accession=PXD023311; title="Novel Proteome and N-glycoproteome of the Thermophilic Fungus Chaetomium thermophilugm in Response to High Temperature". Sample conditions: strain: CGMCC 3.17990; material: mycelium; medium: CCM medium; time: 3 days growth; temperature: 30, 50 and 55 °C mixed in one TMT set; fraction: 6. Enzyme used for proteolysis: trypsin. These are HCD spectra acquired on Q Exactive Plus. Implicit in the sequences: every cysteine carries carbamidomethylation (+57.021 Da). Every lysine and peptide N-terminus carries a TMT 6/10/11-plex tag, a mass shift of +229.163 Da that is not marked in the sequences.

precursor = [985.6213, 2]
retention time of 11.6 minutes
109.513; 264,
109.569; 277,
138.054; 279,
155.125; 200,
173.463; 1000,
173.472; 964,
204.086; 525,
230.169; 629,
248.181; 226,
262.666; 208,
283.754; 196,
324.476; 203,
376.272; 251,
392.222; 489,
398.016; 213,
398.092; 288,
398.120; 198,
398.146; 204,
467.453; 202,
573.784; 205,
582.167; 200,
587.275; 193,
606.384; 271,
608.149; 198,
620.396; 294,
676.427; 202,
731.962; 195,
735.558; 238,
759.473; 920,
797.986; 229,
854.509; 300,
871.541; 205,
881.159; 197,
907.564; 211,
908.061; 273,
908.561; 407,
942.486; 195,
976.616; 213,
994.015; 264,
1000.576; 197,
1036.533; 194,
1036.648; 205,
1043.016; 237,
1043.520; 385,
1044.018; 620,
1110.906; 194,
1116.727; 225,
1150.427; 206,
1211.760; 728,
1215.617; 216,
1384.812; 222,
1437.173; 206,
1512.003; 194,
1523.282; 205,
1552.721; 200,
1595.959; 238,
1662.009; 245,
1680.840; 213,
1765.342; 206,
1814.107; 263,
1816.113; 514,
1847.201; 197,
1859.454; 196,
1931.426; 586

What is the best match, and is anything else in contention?
KGDKPHLMK (strong)

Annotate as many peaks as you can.
759.473 -> b3, 1211.760 -> y6, 230.169 -> intact tag, 854.509 -> y5, 620.396 -> y3, 606.384 -> y6²⁺, 376.272 -> y1, 797.986 -> b8²⁺, 1116.727 -> b4, 976.616 -> p-H2O²⁺

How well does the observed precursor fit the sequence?
The mass error is -1.9 ppm, as the calculated m/z is 985.6232.